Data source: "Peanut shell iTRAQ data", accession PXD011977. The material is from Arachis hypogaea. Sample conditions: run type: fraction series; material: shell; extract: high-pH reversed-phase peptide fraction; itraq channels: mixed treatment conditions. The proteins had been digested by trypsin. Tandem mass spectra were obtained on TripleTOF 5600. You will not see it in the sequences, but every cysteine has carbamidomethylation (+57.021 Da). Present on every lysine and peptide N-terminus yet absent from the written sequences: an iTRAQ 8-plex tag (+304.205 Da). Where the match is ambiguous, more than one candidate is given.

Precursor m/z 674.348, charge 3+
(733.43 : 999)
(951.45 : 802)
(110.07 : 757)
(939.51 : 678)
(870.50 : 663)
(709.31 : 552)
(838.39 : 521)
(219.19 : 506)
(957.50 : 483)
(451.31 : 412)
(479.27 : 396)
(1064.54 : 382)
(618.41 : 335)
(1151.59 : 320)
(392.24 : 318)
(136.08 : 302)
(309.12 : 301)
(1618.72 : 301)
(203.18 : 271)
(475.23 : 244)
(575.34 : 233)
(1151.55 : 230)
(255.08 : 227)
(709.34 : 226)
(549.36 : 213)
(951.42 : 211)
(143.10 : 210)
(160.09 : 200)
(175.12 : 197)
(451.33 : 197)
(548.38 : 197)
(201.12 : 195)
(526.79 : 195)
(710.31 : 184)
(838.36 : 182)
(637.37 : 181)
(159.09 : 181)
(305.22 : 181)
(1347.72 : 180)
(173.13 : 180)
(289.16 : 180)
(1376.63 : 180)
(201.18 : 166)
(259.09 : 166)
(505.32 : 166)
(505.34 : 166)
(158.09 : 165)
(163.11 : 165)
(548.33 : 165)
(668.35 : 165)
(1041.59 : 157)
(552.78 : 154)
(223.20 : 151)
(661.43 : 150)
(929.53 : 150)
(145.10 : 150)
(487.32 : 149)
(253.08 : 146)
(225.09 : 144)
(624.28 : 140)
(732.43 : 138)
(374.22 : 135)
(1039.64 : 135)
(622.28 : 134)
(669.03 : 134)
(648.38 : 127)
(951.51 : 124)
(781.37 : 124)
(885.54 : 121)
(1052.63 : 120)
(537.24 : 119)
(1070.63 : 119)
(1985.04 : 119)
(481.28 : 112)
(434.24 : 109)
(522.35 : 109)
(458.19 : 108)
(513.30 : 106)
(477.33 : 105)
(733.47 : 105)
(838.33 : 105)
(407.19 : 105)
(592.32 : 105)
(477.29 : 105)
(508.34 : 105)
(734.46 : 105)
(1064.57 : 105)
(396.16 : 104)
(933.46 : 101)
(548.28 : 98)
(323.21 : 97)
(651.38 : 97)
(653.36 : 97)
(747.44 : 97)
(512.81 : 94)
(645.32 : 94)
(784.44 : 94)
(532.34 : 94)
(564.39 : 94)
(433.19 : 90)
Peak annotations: 110.07: H immonium, 158.09: y1-NH3+, 175.12: y1+, 289.16: y3+, 392.24: b1+, 458.19: y5-NH3+, 475.23: y5+, 477.33: a2+, 479.27: b6++, 487.32: b2-H2O+, 618.41: b3+, 668.35: prec-H2O+++, 709.31: y7+, 733.43: b4+, 838.36: y8+, 870.50: b5+, 939.51: b6-H2O+, 951.45: y9+, 1064.54: y10+, 1070.63: b7+, 1151.55: y11+
Sequence: SLIDHSIIESFGEGGR [99%]
PTMs: only the fixed ones | Molecular formula: C81[13C]7H141N24[15N]O29 | Neutral mass: 2020.022 Da | Residues the ladder does not order: S10-F11, G12-E13